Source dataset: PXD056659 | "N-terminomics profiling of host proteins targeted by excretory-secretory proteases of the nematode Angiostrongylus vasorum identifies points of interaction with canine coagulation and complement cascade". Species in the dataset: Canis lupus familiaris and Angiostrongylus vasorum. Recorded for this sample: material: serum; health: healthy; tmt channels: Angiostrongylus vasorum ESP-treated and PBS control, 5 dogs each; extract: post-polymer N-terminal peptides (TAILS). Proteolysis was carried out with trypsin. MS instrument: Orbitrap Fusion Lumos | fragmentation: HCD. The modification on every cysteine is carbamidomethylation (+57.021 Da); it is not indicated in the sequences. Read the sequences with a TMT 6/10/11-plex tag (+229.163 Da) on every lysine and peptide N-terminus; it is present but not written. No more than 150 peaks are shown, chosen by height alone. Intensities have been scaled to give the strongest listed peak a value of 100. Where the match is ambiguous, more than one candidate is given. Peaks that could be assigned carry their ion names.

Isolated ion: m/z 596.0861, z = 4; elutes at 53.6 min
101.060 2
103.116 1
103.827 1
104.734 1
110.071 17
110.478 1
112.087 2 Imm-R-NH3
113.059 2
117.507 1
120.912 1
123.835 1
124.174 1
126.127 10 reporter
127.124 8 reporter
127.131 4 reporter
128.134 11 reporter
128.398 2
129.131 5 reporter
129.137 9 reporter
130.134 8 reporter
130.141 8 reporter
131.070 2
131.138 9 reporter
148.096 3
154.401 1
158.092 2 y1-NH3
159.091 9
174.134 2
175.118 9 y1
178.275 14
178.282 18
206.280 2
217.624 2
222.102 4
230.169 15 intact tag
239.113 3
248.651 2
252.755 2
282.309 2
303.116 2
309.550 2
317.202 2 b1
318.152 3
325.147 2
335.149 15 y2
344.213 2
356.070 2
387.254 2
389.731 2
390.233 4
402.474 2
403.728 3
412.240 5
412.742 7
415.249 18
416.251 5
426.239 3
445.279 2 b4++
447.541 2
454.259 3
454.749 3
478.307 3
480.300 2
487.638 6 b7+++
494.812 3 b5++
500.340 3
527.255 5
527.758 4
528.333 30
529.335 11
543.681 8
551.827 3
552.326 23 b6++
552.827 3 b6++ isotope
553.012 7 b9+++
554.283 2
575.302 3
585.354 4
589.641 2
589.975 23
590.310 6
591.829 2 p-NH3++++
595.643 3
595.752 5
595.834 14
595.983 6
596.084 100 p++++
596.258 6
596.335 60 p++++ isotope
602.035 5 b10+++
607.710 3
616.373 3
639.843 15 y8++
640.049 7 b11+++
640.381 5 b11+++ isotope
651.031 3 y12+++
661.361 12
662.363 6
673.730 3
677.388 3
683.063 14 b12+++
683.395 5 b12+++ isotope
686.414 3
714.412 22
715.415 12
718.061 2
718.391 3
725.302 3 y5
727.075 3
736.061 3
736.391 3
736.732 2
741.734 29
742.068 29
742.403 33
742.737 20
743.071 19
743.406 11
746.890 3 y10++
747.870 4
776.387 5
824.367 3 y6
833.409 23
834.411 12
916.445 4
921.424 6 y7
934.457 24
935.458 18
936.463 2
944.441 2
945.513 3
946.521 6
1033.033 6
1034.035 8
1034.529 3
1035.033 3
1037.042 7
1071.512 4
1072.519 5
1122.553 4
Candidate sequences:
1) SNTKVDKPVFNECR, secure, 99%
Mods: only the fixed ones | Formula: C95[13C]12H176N25[15N]3O30S | Share of listed intensity explained: 37% | Cleavages seen: 12 of 13 | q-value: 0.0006 | Observed mass: 2380.315 Da | Order taken from the database: T3-K4